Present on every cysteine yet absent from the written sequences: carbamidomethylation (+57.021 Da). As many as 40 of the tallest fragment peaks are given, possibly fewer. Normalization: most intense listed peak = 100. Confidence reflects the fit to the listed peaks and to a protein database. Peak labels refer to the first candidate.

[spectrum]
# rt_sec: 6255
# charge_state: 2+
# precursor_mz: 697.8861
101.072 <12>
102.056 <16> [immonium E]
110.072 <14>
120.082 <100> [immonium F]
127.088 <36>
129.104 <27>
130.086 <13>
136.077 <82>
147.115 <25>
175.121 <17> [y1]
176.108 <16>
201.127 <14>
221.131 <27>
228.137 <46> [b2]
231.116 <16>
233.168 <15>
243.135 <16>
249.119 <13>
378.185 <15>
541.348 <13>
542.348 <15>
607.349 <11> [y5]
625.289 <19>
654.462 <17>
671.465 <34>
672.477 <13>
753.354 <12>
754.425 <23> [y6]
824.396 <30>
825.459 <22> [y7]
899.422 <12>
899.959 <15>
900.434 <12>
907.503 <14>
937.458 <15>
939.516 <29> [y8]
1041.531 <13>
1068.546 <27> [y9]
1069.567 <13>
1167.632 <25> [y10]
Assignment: INVENAFFTLAR, 0.99
Mods: none | Chemical formula: C64H99N17O18 | Cleavages seen: 7 of 11 | Measured neutral mass: 1393.758 Da | Termini: one end was not made by the enzyme

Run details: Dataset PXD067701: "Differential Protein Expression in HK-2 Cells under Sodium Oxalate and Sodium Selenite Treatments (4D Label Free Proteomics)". organism=Homo sapiens. The digestion used trypsin. Note that the data were acquired on Q Exactive with HCD fragmentation.